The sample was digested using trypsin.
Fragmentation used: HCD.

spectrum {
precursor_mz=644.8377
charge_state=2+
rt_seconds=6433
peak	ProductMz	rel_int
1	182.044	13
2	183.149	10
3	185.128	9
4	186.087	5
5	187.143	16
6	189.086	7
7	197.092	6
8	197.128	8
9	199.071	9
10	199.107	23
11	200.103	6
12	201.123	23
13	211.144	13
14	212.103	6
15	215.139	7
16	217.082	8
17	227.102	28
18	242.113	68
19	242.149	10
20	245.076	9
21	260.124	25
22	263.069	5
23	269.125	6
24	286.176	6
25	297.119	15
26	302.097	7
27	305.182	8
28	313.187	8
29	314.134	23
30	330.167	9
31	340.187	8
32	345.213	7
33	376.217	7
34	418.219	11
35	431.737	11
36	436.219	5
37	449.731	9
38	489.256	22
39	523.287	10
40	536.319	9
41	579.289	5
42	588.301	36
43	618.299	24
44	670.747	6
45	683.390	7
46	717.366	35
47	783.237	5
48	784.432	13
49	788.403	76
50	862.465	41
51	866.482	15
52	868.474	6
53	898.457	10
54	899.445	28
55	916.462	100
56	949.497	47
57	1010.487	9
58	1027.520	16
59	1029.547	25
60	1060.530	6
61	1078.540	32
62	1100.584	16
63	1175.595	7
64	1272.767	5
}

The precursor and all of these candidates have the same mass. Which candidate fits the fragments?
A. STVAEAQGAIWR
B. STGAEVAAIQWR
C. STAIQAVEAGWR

Select C (STAIQAVEAGWR).

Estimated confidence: 99%
Interpreted peaks: {"internal AI": 185.128, "b2": 189.086, "internal QA": 200.103, "b3-H2O": 242.113, "internal IQ": 242.149, "b3": 260.124, "internal TAI": 286.176, "internal AIQ": 313.187, "y3": 418.219, "y8-H2O²⁺": 449.731, "y4": 489.256, "y5": 618.299, "y6": 717.366, "y7": 788.403, "y8-H2O": 898.457, "y8": 916.462, "y9": 1029.547, "y10": 1100.584}
Likely interfering peptide: LPESPELFASAK, charge 2, m/z 644.84; its peaks: b2 211.144, y3 305.182, b3 340.187, y4 376.217, y5 523.287, y8 862.465, y9 949.497, y10 1078.540, y11 1175.595